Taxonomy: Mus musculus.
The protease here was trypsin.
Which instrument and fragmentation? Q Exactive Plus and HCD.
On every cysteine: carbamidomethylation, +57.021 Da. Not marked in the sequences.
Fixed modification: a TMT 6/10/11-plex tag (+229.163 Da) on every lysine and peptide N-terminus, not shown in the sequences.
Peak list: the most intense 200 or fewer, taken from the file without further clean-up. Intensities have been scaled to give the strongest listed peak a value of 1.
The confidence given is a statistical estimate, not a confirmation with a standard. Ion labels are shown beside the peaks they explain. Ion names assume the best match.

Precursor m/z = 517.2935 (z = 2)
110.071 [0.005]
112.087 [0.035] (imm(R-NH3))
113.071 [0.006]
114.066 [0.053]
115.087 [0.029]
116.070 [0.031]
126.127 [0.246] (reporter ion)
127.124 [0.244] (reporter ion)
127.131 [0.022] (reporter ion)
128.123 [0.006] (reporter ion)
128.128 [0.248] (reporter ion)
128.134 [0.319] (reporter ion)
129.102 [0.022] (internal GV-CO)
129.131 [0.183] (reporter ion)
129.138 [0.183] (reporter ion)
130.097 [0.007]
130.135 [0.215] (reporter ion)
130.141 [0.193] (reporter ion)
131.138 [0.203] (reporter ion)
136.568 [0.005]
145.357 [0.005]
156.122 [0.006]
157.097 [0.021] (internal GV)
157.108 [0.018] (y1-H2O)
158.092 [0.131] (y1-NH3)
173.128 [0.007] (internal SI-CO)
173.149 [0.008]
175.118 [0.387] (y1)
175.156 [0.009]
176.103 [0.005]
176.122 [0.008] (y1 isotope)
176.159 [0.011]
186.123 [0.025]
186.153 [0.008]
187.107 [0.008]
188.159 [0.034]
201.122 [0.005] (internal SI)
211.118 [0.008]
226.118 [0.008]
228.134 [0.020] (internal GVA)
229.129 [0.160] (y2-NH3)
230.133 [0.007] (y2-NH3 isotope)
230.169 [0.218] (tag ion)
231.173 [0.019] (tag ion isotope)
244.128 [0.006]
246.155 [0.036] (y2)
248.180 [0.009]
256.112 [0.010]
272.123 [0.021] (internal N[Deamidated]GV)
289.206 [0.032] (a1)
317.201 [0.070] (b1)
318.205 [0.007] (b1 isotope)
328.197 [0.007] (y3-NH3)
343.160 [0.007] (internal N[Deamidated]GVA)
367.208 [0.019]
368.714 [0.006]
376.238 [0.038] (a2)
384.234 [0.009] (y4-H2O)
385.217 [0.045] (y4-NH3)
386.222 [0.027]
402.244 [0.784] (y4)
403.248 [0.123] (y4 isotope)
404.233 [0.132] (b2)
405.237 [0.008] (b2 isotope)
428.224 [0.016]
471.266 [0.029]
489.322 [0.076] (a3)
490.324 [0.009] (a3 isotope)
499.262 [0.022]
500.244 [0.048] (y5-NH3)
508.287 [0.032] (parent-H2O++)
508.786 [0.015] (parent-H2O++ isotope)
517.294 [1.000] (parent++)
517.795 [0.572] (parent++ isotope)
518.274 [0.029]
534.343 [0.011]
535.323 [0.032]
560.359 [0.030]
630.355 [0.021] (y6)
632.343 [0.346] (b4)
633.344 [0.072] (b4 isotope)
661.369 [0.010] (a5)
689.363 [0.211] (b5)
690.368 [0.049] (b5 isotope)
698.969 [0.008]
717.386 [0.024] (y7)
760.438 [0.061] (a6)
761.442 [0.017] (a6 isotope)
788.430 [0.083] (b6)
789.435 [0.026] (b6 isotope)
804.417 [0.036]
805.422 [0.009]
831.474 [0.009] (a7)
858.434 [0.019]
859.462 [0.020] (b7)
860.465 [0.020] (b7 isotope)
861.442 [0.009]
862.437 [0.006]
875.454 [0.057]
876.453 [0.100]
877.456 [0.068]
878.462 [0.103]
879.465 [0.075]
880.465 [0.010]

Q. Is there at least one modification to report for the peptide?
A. Yes. To report: deamidation on N4.

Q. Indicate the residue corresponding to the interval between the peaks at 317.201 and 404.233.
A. Spacing 87.032 -> serine (S), residue mass 87.032.

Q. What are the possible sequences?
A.
- SSIN[Deamidated]GVAR (firm)

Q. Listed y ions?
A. y1, y2, y4, y6 and y7.